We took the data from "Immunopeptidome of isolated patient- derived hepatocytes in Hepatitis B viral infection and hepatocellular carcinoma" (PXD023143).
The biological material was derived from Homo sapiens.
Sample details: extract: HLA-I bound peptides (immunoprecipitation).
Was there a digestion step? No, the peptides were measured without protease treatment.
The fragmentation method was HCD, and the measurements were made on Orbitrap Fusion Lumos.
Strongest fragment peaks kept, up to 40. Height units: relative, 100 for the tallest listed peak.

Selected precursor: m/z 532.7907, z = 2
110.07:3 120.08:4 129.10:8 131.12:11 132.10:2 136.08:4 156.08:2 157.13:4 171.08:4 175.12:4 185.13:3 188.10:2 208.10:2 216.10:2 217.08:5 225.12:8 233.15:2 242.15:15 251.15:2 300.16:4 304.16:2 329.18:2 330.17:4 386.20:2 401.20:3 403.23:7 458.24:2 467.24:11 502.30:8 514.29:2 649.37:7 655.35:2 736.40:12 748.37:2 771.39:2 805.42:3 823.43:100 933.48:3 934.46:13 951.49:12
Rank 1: IQSSFVVER [0.99]
Modifications: none
Monoisotopic mass: 1063.5662 Da
Error: +0.6 ppm
Share of listed intensity explained: 75%
Bonds covered: 8 of 8
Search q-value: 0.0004
Observed mass: 1063.567 Da
Marked peaks: 175.12 [y1] | 304.16 [y2] | 403.23 [y3] | 502.30 [y4] | 649.37 [y5] | 736.40 [y6] | 823.43 [y7] | 951.49 [y8] | 242.15 [b2] | 329.18 [b3] | 386.20 [y3-NH3] | 805.42 [y7-H2O] | 933.48 [y8-H2O] | 934.46 [y8-NH3] | 467.24 [y8-H2O++] | 225.12 [b2-NH3] | 188.10 [QS-CO internal] | 216.10 [QS internal] | 120.08 [imm F]